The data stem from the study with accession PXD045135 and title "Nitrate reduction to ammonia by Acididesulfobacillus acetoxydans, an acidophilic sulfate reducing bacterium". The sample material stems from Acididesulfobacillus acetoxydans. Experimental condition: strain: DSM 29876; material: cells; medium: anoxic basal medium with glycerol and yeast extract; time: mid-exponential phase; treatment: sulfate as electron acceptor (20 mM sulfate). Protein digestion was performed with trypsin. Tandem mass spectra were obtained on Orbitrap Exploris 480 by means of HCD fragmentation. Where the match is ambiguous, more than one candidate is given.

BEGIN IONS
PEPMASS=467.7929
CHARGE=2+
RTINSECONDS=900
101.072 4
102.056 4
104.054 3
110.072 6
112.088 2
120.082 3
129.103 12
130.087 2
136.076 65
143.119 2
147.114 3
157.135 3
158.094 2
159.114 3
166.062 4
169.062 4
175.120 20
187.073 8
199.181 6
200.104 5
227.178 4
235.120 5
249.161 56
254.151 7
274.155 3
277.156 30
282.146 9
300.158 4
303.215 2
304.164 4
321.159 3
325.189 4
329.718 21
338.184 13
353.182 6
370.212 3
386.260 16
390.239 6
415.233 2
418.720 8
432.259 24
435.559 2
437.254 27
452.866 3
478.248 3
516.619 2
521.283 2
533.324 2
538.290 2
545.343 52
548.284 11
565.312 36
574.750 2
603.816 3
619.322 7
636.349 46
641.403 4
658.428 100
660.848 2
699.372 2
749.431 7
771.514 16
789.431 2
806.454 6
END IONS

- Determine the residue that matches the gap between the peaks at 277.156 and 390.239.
  The two peaks differ by 113.083; this matches leucine or isoleucine (L/I), residue mass 113.084.

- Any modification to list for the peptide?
  No, none.

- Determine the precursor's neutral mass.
  933.571 Da, obtained as 2 × (m/z − 1.00728).

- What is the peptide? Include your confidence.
  YLLLKER - 98%

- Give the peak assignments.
  y1+: 175.120
y2+: 304.164
y3+: 432.259
y4+: 545.343
y5+: 658.428
y5++: 329.718
y6+: 771.514
y6++: 386.260
b2+: 277.156
b3+: 390.239
y1-NH3+: 158.094
y3-NH3+: 415.233
y5-NH3+: 641.403
a2+: 249.161
LL-CO internal: 199.181
LL internal: 227.178
Imm-E: 102.056
Imm-R-NH3: 112.088
Imm-Y: 136.076

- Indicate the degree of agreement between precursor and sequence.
  Computed m/z 467.7897, giving +6.9 ppm error.

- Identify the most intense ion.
  Ion y5+ is the peak at m/z 658.428: the last 5 residues (LLKER), charge 1+.

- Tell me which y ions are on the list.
  y1, y2, y3, y4, y5 and y6.